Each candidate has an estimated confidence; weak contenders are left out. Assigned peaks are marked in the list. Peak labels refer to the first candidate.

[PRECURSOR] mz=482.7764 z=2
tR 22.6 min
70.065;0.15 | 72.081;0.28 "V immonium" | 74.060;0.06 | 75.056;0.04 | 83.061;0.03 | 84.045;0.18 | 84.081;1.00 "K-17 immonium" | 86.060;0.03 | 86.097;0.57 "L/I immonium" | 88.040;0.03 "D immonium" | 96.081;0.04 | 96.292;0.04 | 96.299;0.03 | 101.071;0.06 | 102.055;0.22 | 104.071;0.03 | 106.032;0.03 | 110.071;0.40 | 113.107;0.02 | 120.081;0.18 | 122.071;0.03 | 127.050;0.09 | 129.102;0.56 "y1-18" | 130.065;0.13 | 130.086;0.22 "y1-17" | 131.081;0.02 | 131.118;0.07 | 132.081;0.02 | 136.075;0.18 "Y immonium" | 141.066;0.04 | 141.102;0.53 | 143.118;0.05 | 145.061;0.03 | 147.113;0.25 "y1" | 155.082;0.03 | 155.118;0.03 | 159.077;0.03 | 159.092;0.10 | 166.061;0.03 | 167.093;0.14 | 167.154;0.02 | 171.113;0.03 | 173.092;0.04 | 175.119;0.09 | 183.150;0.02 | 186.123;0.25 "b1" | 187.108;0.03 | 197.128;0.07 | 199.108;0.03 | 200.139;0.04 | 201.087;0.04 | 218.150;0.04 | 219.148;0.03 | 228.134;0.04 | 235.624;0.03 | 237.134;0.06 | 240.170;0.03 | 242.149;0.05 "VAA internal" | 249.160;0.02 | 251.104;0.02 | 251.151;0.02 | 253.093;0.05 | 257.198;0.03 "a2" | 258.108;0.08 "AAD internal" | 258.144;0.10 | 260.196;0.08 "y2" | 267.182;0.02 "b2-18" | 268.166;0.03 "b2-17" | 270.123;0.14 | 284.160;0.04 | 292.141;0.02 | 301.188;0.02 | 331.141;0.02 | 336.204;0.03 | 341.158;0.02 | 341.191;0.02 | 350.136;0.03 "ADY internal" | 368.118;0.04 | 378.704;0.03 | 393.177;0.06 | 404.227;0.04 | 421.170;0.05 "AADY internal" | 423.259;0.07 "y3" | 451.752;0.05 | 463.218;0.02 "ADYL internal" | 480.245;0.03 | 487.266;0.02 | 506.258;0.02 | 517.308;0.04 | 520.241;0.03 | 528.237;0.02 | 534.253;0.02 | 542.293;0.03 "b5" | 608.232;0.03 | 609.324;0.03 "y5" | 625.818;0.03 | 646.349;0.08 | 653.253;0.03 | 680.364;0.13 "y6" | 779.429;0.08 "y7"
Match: [Carbamidomethyl]-KVAADYLK
Confidence: 70%
Other contenders: K[Carbamidomethyl]VAADYLK, probability 20%
These differ only in where the modification sits.
Species: Escherichia coli; Precursor neutral mass: 963.538 Da

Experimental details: The sample under study is from Escherichia coli. The peptides come from proteins digested with trypsin. Instrument = Q Exactive; fragmentation = HCD.